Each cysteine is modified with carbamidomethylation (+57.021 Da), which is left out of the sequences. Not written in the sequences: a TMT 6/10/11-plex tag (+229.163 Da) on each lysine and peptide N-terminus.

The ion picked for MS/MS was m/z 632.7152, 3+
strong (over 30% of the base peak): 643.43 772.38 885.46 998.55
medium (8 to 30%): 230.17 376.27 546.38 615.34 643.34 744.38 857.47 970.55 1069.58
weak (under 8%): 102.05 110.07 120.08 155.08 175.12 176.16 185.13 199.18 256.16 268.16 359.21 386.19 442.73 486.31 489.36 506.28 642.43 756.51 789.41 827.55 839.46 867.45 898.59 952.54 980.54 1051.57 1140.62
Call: EFHELIAAIPGIK
Certainty: 0.99
Alternatives: none
Molecular formula: C84[13C]8H148N18[15N]2O22
Calculated monoisotopic mass: 1895.1286 Da
Precursor error: -2.6 ppm
Explained intensity: 97%
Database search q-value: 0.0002
Species: Nematostella vectensis
Peak annotations:
772.38  b4
643.43  y4
885.46  b5
998.55  b6
643.34  b3
1069.58  b7
376.27  y1
546.38  y3
857.47  a5
970.55  a6
230.17  tag ion
744.38  a4
615.34  a3
489.36  y2
155.08  int(PG)
110.07  imm H
1140.62  b8
506.28  b2
102.05  imm E
756.51  y5
359.21  b1
185.13  int(IA)
980.54  b6-H2O
827.55  y6
867.45  b5-H2O
898.59  y7
120.08  imm F
256.16  int(IAA)
1051.57  b7-H2O
268.16  int(IPG)

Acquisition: The sample derives from Nematostella vectensis. Experimental condition: material: decellularized mesoglea (extracellular matrix). The enzyme used for digestion was trypsin. Instrument = Q Exactive.